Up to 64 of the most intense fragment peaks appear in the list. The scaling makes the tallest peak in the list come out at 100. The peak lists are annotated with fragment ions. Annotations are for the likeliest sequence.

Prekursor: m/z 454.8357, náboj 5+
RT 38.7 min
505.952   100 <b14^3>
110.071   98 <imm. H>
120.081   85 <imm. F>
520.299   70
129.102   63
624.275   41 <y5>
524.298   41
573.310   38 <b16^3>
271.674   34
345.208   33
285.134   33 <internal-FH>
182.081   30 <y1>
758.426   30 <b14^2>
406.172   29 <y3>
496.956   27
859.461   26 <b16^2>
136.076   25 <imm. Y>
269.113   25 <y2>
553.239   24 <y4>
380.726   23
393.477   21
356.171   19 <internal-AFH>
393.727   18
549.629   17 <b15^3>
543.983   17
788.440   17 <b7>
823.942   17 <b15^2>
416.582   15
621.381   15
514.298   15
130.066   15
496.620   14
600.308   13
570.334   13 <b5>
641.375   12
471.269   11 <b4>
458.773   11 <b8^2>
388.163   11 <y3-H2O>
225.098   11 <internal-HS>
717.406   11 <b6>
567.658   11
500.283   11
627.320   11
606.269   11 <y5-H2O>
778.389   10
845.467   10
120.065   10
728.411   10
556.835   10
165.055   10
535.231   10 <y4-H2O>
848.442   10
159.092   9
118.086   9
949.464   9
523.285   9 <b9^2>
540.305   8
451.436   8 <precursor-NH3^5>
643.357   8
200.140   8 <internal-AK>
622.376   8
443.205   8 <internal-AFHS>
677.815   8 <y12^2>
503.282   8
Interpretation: RKEGVFAKEVRTGGMAFHSY - 0.99
Mods: none | Explained intensity: 56% | Bond coverage: 12 of 19 | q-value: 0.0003 | Neutral mass: 2269.142 Da | Order not fixed by the main ion series: R1-G4, V10-G14

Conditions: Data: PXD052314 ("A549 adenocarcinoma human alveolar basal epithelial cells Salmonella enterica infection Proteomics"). The study covers Escherichia coli and Homo sapiens. Enzyme field: none; sample not digested. Spectra were recorded on Orbitrap Exploris 480 using HCD fragmentation.